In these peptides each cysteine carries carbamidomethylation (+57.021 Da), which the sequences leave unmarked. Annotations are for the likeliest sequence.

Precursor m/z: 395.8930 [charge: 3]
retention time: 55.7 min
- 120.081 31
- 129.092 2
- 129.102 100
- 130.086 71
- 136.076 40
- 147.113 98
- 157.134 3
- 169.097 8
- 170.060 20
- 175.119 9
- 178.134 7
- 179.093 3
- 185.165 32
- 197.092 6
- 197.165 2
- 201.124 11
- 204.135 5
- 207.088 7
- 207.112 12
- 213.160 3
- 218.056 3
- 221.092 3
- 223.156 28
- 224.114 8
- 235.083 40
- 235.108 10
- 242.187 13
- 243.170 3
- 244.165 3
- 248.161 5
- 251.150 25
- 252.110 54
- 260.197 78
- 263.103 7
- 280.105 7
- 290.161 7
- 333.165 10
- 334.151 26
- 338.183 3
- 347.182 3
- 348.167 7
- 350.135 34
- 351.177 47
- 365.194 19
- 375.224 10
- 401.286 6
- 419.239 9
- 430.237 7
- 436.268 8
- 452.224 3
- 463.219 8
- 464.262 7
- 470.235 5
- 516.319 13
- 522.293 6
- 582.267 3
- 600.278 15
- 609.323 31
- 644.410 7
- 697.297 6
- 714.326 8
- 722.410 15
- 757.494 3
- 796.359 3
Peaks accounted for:
147.113	y1+ +K
260.197	y2+ +L
375.224	y3+ +D
522.293	y4+ +F
609.323	y5+ +S
722.410	y6+ +I
430.237	y7++ +H
213.160	b2+ +IV
464.262	b4+ +NH
129.102	y1-H2O+
130.086	y1-NH3+
242.187	y2-H2O+
243.170	y2-NH3+
185.165	a2+
436.268	a4+
338.183	internal HIS
350.135	internal SFD
351.177	internal VNH
365.194	internal NHI
452.224	internal NHIS
463.219	internal ISFD
120.081	imm. F
Possible identities:
- IVNHISFDLK, 99%
PTMs: none; Monoisotopic mass: 1184.6554 Da; Intensity explained: 58%; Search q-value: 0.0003; Neutral mass: 1184.657 Da; Stretches of unproven order: I1-V2

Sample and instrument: The material is from Treponema denticola ATCC 35405. The sample: strain: ATCC 35405. Proteins were digested with trypsin. Instrument used: Q Exactive. Fragmentation used: HCD.